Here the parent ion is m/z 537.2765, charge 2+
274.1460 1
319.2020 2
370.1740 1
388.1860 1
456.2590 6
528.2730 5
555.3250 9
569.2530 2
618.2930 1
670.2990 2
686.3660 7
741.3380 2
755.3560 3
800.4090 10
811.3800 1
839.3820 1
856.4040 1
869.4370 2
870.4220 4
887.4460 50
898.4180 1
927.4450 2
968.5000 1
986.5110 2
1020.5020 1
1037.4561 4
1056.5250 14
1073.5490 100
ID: SVSNMVHTAK, 0.99
PTMs: none
Theoretical neutral mass: 1072.5335 Da
Precursor error: +4.6 ppm
Bonds covered: 9 of 9
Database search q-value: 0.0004
From protein: Rab3 GTPase-activating protein catalytic subunit (RAB3GAP1, Q15042)
Position in protein: 379-388
Protein's organism: Homo sapiens
Marked peaks:
274.1460 1 b3
319.2020 2 y3
370.1740 1 b4-H2O
388.1860 1 b4
456.2590 6 y4
528.2730 5 prec-H2O²⁺
555.3250 9 y5
569.2530 2 ?
618.2930 1 b6
670.2990 2 ?
686.3660 7 y6
741.3380 2 ?
755.3560 3 b7
800.4090 10 y7
811.3800 1 ?
839.3820 1 b8-NH3
856.4040 1 b8
869.4370 2 y8-H2O
870.4220 4 y8-NH3
887.4460 50 y8
898.4180 1 ?
927.4450 2 b9
968.5000 1 y9-H2O
986.5110 2 y9
1020.5020 1 ?
1037.4561 4 ?
1056.5250 14 ?
1073.5490 100 prec

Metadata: Sample origin: Homo sapiens. The study asks how interferon-alpha changes the HLA class I peptide repertoire presented by pancreatic beta cells, relevant to type 1 diabetes. This dataset holds the validation arm: HLA-I-bound peptides eluted from untreated primary human islet preparations from two non-diabetic donors, each injected twice. Sample conditions: material: pancreatic islets; clinical group: non-diabetic donor; treatment: none (untreated); extract: HLA class I-bound peptides (W6/32 immunoprecipitation). The experiment did not involve protease digestion of the sample. Acquisition instrument: timsTOF SCP.